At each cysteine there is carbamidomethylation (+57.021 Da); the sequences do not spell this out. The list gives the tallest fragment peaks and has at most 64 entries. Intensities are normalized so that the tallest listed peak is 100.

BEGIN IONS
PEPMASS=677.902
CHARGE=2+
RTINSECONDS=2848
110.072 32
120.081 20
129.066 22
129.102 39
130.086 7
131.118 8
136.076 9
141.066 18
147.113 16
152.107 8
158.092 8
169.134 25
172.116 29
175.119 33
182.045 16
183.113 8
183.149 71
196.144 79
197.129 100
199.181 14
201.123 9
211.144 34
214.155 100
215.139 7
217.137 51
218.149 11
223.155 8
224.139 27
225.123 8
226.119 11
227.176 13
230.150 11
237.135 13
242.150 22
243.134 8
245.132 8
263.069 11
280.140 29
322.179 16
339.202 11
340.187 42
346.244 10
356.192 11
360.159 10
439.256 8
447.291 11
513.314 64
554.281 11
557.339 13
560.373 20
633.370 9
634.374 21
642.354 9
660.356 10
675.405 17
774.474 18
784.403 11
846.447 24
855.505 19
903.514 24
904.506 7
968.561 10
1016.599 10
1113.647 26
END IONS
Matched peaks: 129.102 [y1-H2O], 130.086 [y1-NH3], 147.113 [y1], 201.123 [y2-NH3], 214.155 [a2], 218.149 [y2], 224.139 [b2-H2O], 225.123 [b2-NH3], 242.150 [b2], 322.179 [b3-NH3], 339.202 [b3], 340.187 [PLE internal], 346.244 [y3], 439.256 [PLEV internal], 447.291 [y4], 554.281 [PLEVD internal], 557.339 [y10++], 560.373 [y5], 675.405 [y6], 774.474 [y7], 903.514 [y8], 1016.599 [y9], 1113.647 [y10]
Interpretation: QLPLEVDLTKAK (99%)
Mods: none | Calculated mass: 1353.7868 Da | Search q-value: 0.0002 | Protein match: DNA repair protein RAD52 homolog (RAD52, P43351) | Protein positions: 181-192 | Taxon: Homo sapiens | Measured neutral mass: 1353.789 Da | Order not fixed by the main ion series: Q1-L2

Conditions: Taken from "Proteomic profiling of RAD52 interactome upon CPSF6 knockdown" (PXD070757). Organism: Homo sapiens. Sample details: strain: HEK293T; material: cells; genotype: control shRNA; treatment: RAD52-FLAG bait; extract: anti-FLAG immunoprecipitation. Digest: trypsin. Acquired on Q Exactive with HCD.